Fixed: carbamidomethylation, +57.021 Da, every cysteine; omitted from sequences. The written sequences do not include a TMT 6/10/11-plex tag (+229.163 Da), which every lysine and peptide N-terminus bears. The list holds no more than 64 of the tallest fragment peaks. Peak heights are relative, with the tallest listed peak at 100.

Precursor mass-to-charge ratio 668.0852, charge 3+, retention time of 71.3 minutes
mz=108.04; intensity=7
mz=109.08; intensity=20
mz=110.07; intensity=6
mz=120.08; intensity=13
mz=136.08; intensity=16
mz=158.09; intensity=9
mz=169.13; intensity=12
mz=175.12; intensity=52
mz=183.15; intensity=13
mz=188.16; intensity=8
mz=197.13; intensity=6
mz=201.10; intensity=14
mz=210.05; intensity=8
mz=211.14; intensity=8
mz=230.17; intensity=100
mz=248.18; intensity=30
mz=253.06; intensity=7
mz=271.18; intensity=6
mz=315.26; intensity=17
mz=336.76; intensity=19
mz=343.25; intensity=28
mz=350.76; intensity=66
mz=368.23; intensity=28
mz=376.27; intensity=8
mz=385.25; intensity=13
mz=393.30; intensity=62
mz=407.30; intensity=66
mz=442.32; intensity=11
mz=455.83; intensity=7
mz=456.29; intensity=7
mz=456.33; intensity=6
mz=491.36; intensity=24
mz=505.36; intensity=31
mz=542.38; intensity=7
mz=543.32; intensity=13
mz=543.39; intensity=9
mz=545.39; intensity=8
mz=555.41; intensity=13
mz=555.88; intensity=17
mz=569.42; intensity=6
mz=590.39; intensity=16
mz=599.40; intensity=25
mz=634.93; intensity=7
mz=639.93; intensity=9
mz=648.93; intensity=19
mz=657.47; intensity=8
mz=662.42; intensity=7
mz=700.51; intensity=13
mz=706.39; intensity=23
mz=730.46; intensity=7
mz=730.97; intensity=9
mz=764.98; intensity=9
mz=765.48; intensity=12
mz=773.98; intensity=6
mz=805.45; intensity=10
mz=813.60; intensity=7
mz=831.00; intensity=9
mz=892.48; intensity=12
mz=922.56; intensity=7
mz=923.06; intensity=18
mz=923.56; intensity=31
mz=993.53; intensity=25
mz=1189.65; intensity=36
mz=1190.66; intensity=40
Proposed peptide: IKIPVTSVYSAPLR (99%)
Calculated monoisotopic mass: 2001.2392 Da
Bond coverage: 12 of 13
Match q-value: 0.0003
Source protein: Sterile alpha motif domain-containing protein 9-like (Samd9l, Q69Z37)
Residues the ladder does not order: P12-L13
What each peak is: immonium Y (136.08), y1-NH3 (158.09), internal-PV-CO (169.13), y1 (175.12), internal-IP-CO (183.15), internal-PV (197.13), internal-IP (211.14), tag ion (230.17), y2-NH3 (271.18), a1 (315.26), b1 (343.25), b2++ (350.76), y3-NH3 (368.23), y3 (385.25), b3++ (407.30), b4++ (455.83), y4 (456.29), b5++ (505.36), y5 (543.32), b6++ (555.88), b7-H2O++ (590.39), b7++ (599.40), b8-H2O++ (639.93), b8++ (648.93), parent-NH3+++ (662.42), b2 (700.51), y6 (706.39), b9++ (730.46), b9++ 13C (730.97), b10-H2O++ (764.98), b10-H2O++ 13C (765.48), b10++ (773.98), y7 (805.45), b3 (813.60), y8 (892.48), y9 (993.53), y11 (1189.65), y11 13C (1190.66)

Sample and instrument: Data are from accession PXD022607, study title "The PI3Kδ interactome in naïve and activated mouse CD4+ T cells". The sample under study is from Mus musculus. The digestion used trypsin. The spectra come from Q Exactive Plus, and fragmentation was by HCD.